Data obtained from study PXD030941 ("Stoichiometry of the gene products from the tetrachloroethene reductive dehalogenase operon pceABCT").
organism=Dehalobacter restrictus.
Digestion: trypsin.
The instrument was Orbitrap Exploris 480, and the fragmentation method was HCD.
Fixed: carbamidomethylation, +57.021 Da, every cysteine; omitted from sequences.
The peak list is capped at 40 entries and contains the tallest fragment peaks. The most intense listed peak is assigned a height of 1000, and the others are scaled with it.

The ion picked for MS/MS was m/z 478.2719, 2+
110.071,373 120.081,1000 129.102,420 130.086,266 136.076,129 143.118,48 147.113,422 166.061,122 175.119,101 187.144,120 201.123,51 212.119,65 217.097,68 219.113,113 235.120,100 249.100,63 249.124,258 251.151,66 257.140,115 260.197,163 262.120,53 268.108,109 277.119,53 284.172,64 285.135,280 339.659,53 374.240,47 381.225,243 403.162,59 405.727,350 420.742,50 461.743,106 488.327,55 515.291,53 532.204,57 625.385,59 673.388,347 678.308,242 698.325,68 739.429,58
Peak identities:
y1 +K: 147.113
y2 +H: 284.172
y3 +P: 381.225
b2 +FN: 262.120
y1-H2O: 129.102
y1-NH3: 130.086
imm(H): 110.071
imm(F): 120.081
Peptide matches:
1. FNSLIPHK, probable, 95%
Modified residues: none | Calculated monoisotopic mass: 954.5287 Da | Error: +0.6 ppm | Bonds covered: 4 of 7 | Species: Dehalobacter restrictus | Precursor neutral mass: 954.529 Da | Termini: one end was not made by the enzyme